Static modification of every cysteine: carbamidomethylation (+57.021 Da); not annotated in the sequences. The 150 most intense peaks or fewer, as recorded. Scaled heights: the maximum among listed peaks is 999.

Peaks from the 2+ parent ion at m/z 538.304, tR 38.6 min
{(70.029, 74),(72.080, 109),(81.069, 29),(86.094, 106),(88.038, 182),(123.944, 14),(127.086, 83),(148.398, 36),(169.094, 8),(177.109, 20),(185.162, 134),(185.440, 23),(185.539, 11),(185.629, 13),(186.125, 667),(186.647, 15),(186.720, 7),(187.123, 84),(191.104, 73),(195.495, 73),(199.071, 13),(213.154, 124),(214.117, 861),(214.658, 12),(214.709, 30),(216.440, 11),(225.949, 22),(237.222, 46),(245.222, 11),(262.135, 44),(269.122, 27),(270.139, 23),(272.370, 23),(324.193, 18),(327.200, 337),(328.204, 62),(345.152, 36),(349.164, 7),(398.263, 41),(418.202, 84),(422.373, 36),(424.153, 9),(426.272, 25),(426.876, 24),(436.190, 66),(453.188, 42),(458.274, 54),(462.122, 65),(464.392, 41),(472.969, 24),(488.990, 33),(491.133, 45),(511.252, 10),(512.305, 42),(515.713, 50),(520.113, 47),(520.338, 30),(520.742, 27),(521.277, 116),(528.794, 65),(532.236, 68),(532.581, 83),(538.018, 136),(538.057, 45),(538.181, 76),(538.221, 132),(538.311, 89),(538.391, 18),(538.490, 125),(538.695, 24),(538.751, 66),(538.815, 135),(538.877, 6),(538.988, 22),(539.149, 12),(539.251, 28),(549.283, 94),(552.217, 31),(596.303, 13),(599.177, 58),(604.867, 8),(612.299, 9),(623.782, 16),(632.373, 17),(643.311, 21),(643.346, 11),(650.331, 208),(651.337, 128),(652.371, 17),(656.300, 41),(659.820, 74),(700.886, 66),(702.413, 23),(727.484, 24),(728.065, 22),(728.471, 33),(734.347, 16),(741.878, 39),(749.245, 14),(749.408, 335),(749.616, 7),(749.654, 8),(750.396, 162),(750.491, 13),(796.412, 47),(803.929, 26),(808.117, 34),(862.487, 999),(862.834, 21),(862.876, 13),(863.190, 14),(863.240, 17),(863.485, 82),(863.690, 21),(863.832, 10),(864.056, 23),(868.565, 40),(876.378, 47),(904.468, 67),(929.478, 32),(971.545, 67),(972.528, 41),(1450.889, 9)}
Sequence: NVIVTISSDK [0.99]
Formula: C46H82N12O17
Calculated mass: 1074.5921 Da
Matched intensity: 49%
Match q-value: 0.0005
Observed mass: 1074.593 Da
Order taken from the database: N1-V2, I6-S7
Ion assignments: 262.135 y2, 349.164 y3, 549.283 y5, 650.331 y6, 749.408 y7, 862.487 y8, 214.117 b2, 327.200 b3, 426.272 b4, 929.478 b9, 186.125 a2, 72.080 imm(V), 86.094 imm(L/I), 88.038 imm(D), 328.204 b3 isotope, 651.337 y6 isotope

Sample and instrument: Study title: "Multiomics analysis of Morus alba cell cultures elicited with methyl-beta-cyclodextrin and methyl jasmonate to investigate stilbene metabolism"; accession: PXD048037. The sample was prepared from Morus alba. The sample: material: suspension culture cells; extract: total protein, phenol extraction, tryptic digest; time: 72 h. The enzyme used for digestion was trypsin. The mass spectrometer used was 6550 iFunnel Q-TOF LC/MS, with CID as the fragmentation method.